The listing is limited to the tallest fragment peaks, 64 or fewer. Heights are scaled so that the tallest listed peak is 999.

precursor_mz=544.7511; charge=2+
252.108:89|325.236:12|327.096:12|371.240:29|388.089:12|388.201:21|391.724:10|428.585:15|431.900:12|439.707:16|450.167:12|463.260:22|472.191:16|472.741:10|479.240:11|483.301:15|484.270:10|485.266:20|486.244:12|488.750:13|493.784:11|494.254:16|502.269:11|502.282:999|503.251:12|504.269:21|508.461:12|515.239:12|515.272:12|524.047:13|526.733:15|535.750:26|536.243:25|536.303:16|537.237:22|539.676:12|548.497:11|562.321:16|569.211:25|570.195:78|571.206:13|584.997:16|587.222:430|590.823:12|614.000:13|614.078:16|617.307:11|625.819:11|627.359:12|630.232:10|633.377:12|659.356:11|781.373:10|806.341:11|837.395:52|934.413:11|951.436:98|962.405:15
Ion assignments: 252.108 b2, 388.201 y3-NH3, 472.191 b4, 484.270 y4-H2O, 502.282 y4, 535.750 parent-H2O++, 536.243 parent-NH3++, 569.211 b5-H2O, 570.195 b5-NH3, 587.222 b5, 617.307 y5, 837.395 y7, 934.413 y8-NH3, 951.436 y8
Interpretation: HNGYDPRVM (confidence 99%)
Modified residues: none
Calculated mass: 1087.4869 Da
Precursor mass error: +0.7 ppm
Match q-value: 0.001
Protein match: Creatine kinase S-type, mitochondrial (Ckmt2, Q6P8J7)
Location: 131-139
Taxon: Mus musculus
Residues the ladder does not order: G3-Y4, P6-M9

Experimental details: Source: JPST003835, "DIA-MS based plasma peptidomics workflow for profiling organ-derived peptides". The sample analysed here came from Mus musculus. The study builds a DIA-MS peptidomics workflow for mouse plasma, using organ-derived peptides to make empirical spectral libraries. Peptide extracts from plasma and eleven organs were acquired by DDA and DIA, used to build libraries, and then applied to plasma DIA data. Recorded for this sample: material: muscle; extract: endogenous peptide extract. Protease treatment was omitted before the peptides were measured. Instrument: timsTOF HT.